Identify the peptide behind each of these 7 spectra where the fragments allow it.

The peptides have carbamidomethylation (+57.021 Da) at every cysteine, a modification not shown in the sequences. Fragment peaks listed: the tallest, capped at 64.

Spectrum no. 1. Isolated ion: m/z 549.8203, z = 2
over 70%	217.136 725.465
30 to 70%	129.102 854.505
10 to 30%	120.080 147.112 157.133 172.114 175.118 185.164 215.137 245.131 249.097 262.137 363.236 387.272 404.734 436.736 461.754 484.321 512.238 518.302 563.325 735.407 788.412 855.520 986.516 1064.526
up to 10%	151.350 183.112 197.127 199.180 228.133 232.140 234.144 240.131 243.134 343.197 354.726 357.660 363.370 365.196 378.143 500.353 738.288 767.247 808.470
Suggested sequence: MIEPQIIVR, probability 0.80
Peak identities:
175.12: y1
387.27: y3
500.35: y4
725.47: y6
363.24: y6(2+)
854.51: y7
245.13: b2
354.73: y6-17(2+)
217.14: a2
215.14: IE-28 internal
243.13: IE internal

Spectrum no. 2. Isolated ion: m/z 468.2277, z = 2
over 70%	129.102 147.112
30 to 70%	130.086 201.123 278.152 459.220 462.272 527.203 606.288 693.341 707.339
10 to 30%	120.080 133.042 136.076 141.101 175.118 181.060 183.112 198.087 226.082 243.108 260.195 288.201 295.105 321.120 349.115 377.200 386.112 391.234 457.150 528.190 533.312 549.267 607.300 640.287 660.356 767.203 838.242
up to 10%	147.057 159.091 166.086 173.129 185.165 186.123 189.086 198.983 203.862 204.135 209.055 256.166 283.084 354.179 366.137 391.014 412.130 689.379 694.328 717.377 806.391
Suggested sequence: QNCAAIMK, probability 0.95
Peak identities:
147.11: y1
278.15: y2
391.23: y3
462.27: y4
533.31: y5
693.34: y6
243.11: b2
129.10: y1-18
130.09: y1-17
226.08: b2-17
386.11: b3-17
457.15: b4-17
527.20: b5-18
528.19: b5-17
640.29: b6-18
459.22: prec-18(2+)
256.17: AAI internal
133.04: Imm-C(cam)

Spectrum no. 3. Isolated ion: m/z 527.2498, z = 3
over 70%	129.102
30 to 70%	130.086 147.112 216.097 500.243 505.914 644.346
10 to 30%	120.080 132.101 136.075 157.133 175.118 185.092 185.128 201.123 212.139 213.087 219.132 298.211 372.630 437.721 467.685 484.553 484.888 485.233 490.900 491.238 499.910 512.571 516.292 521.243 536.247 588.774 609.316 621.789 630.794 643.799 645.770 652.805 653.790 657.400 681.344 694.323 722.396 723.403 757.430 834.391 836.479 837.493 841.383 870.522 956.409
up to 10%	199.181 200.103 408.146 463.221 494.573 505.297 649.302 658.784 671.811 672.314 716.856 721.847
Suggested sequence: unidentified

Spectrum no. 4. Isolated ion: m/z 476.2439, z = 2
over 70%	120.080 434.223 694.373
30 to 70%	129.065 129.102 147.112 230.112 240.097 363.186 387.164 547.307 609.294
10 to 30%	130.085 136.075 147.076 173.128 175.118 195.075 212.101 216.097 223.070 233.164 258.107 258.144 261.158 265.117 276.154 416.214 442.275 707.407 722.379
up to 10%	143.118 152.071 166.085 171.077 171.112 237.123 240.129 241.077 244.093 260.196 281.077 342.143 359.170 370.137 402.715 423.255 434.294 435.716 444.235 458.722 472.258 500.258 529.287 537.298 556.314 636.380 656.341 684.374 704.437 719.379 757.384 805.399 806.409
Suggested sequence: EQFLASEK, probability 0.98
Peak identities:
147.11: y1
276.15: y2
363.19: y3
434.22: y4
547.31: y5
694.37: y6
258.11: b2
129.10: y1-18
130.09: y1-17
258.14: y2-18
416.21: y4-18
805.40: y7-17
402.72: y7-18(2+)
240.10: b2-18
387.16: b3-18
230.11: a2
233.16: FL-28 internal
261.16: FL internal
120.08: Imm-F

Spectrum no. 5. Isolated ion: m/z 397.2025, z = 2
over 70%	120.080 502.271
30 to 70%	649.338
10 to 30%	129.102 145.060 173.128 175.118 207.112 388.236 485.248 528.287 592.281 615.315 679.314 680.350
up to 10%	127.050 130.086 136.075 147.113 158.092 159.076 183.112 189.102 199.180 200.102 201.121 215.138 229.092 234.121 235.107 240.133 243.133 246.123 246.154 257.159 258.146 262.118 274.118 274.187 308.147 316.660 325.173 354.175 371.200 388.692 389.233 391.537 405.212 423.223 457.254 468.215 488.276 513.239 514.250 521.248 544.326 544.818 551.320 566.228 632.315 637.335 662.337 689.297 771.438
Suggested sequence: GSFNNVR, probability 0.90
Peak identities:
175.12: y1
274.19: y2
502.27: y4
649.34: y5
325.17: y5(2+)
145.06: b2
158.09: y1-17
257.16: y2-17
371.20: y3-17
485.25: y4-17
632.32: y5-17
316.66: y5-17(2+)
127.05: b2-18
274.12: b3-18
207.11: SF-28 internal
229.09: NN internal
234.12: FN-28 internal
235.11: SF internal
262.12: FN internal
120.08: Imm-F

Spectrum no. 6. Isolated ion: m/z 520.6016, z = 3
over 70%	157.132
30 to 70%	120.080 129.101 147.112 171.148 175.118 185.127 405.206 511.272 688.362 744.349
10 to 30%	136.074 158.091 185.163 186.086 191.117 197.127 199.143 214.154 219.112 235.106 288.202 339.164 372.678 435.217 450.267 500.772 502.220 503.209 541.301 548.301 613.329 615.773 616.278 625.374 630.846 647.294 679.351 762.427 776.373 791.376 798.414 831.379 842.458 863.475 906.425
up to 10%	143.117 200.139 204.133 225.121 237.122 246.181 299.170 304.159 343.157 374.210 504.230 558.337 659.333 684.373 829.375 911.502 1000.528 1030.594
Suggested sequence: VVIDNIDDQLNSSK, probability 0.95
Peak identities:
147.11: y1
435.22: y4
548.30: y5
791.38: y7
199.14: b2
541.30: b5
129.10: y1-18
659.33: y6-17
615.77: y11-18(2+)
616.28: y11-17(2+)
171.15: a2

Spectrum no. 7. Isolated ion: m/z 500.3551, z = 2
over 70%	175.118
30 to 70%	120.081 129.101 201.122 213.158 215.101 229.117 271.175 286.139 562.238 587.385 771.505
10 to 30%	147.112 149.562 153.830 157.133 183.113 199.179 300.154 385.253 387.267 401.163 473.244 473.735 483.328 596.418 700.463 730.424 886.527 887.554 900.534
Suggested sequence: no peptide assigned

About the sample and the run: Origin (species): Caenorhabditis elegans. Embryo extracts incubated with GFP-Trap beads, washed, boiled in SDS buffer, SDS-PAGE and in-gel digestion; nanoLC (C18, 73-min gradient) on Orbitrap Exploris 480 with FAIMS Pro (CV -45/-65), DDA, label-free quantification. Sample details: material: embryos; treatment: heat stress (26 °C); extract: GFP-Trap immunoprecipitation. The proteins underwent trypsin digestion. Acquisition: HCD on Orbitrap Exploris 480.